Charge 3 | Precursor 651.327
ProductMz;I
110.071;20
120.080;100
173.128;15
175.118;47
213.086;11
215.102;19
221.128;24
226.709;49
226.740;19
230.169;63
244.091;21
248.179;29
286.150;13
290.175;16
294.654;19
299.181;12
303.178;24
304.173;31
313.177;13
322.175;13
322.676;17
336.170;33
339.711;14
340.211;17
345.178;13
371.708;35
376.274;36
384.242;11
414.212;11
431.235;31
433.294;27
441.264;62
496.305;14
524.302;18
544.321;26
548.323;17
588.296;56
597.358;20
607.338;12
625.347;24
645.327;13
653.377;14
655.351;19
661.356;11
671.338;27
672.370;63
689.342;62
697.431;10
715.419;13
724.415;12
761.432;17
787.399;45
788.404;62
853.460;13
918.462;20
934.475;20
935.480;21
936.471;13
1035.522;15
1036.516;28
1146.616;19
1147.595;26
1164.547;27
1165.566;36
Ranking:
* [TMT6plex]-PGGM[Oxidation]TVETFDQLQQR | 99%
Mods: a TMT 6/10/11-plex tag on the N-terminus and oxidation on M4
Organism: Arabidopsis thaliana
Ions assigned:
ion	m/z
imm. F	120.080
y1	175.118
tag ion	230.169
internal-DQ	244.091
y2-NH3	286.150
y2	303.178
b2	384.242
y3-NH3	414.212
y3	431.235
b3	441.264
b4-CH4SO	524.302
y4	544.321
b4	588.296
b5-CH4SO	625.347
p-H2O+++	645.327
y5-NH3	655.351
a5	661.356
b5-H2O	671.338
y5	672.370
b5	689.342
b6-CH4SO	724.415
y6	787.399
b6	788.404
b7-CH4SO	853.460
y7	934.475
y7 13C	935.480
y7 13C2	936.471
y8	1035.522
y9	1164.547
b9	1165.566

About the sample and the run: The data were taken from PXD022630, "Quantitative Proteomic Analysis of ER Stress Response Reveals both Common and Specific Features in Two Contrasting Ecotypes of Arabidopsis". The sample comes from Arabidopsis thaliana. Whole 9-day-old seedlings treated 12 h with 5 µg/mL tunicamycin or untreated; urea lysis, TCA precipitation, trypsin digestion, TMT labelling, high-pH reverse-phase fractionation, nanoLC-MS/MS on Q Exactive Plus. Sample details: material: whole seedlings. Proteolytic enzyme: trypsin. How were the ions fragmented? By HCD.